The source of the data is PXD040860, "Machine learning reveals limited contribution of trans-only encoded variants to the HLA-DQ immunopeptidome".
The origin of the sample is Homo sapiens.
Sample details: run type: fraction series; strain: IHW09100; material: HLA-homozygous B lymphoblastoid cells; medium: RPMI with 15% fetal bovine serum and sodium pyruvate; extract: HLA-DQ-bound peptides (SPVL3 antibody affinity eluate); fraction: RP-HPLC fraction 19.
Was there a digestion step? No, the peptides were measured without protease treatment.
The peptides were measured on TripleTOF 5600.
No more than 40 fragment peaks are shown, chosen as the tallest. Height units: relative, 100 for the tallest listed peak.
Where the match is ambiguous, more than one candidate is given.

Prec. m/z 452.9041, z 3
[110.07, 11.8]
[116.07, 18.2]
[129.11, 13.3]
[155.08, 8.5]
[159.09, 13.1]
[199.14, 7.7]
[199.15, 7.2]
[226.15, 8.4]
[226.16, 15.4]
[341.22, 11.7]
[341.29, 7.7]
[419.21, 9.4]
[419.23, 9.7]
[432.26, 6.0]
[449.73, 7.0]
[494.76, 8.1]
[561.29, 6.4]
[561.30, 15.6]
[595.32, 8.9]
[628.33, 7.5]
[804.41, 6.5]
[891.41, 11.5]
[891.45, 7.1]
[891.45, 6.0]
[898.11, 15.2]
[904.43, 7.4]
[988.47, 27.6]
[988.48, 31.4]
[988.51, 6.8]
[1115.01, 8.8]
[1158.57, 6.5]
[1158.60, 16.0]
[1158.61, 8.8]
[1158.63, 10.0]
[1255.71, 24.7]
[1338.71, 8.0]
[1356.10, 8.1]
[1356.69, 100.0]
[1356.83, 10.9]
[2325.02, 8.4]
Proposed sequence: TPGLPSGWEERK (secure, 99%)
Precursor error: +5.2 ppm | Backbone bonds with an ion: 7 of 11 | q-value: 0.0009 | Species: Homo sapiens | Measured neutral mass: 1355.690 Da
Ion assignments:
* 159.09 = imm(W)
* 432.26 = y3
* 561.30 = y4
* 628.33 = y11(2+)
* 804.41 = y6
* 891.45 = y7
* 988.48 = y8
* 1158.60 = y10
* 1356.69 = precursor